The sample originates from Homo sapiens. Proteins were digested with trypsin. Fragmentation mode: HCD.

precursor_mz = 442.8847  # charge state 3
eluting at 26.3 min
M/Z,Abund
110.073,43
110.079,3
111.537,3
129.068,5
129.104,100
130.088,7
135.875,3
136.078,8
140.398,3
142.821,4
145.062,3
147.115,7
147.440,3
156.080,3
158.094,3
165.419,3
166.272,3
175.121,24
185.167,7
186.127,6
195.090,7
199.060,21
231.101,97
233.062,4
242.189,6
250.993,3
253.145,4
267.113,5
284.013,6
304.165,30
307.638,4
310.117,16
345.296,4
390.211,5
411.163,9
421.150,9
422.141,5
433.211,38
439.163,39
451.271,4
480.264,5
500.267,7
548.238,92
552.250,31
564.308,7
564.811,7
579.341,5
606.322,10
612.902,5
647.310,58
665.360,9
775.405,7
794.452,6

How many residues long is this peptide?
Residue count: 11.

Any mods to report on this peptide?
Yes. To report: deamidation on N1.

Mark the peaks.
- y_1, 175.121
- y_2, 304.165
- y_3, 433.211
- y_4, 548.238
- y_5, 647.310
- y_6, 775.405
- b_3, 310.117
- b_4, 439.163
- b_5, 552.250
- b_7²⁺, 390.211
- y_1-NH3, 158.094
- y_8-H2O²⁺, 500.267
- b_4-H2O, 421.150
- a_2, 145.062
- internal GH, 195.090
- internal IK, 242.189
- internal HE, 267.113
- imm. H, 110.073

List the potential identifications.
#1 N(deam)GHEIKVDEER [99%]

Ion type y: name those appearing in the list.
y1, y2, y3, y4, y5 and y6.

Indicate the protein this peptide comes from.
Large ribosomal subunit protein uL1m (MRPL1, Q9BYD6), residues 239 to 249.

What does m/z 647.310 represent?
m/z 647.310 corresponds to y_5, i.e. the last 5 residues (VDEER), charge 1+.